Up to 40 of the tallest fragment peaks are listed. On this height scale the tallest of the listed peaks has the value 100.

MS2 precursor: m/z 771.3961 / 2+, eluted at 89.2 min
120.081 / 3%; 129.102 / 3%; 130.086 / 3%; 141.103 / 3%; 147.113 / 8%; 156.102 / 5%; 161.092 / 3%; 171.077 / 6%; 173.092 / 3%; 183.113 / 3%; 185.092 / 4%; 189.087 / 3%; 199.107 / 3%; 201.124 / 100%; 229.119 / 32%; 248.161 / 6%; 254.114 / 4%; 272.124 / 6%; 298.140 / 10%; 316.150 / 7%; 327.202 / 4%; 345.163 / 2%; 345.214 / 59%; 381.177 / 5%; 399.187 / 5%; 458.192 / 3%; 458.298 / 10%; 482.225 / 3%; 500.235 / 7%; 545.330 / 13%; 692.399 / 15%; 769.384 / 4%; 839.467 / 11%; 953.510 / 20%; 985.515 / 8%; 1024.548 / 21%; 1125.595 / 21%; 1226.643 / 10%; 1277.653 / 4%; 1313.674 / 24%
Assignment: N[Deamidated]ISTTANFFSLPTK
Conf.: almost certain
Mods: deamidation on N1
Formula: C70H108N16O23
Theoretical neutral mass: 1540.7773 Da
Measured neutral mass: 1540.778 Da
Order taken from the database: N1-I2
Annotation:
ion	m/z
imm F	120.081
y1-H2O	129.102
y1-NH3	130.086
y1	147.113
internal ST-CO	161.092
internal ST-H2O	171.077
internal TA	173.092
internal ST	189.087
internal PT	199.107
a2	201.124
b2	229.119
y2	248.161
b3-H2O	298.140
b3	316.150
y3-H2O	327.202
y3	345.214
b4-H2O	399.187
y4	458.298
b5-H2O	500.235
y5	545.330
y6	692.399
y7	839.467
y8	953.510
y9	1024.548
y10	1125.595
y11	1226.643
y12	1313.674

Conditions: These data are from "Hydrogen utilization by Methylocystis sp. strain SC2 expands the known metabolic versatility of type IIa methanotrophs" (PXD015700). The analysed material came from Methylocystis hydrogenophila. Sample conditions: strain: SC2; material: cells. The digest was prepared with trypsin. The mass spectrometer was Q Exactive.